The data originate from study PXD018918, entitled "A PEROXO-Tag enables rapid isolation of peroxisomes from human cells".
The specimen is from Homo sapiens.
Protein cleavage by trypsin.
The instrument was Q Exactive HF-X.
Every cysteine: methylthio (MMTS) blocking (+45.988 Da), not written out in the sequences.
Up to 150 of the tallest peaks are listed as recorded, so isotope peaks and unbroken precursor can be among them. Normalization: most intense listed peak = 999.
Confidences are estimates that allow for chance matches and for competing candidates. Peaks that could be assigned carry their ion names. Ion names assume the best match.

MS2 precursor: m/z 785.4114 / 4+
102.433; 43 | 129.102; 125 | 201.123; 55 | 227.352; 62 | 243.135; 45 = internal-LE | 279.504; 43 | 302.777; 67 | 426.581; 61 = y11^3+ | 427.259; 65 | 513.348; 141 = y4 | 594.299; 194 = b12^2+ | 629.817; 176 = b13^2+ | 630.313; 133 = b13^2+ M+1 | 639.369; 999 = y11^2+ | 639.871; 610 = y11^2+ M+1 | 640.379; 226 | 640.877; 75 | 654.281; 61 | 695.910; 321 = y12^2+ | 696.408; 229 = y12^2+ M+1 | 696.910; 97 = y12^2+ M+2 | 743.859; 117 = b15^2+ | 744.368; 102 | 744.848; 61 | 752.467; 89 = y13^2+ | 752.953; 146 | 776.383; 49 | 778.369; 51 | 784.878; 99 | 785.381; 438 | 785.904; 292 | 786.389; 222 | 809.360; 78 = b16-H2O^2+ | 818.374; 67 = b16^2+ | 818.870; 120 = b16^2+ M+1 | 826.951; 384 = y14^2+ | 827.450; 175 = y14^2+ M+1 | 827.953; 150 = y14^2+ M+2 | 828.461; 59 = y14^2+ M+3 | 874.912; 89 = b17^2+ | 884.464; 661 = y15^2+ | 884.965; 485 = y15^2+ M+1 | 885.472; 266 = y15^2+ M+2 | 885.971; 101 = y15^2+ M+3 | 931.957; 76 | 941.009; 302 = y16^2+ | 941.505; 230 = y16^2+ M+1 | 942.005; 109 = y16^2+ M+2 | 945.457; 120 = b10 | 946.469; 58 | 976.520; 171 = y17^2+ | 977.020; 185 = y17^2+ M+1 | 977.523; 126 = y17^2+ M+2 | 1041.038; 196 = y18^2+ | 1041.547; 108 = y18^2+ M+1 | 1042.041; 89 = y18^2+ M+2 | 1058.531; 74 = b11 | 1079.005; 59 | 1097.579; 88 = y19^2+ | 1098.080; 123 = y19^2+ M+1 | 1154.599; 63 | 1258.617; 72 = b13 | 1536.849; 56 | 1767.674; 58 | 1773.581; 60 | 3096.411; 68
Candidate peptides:
#1 KDGNASGTTLLEALDCILPPTRPTDKPLR (confidence 0.90)
PTMs: only the fixed ones
Molecular formula: C134H228N38O44S2
Monoisotopic mass: 3137.6213 Da
Bonds covered: 10 of 28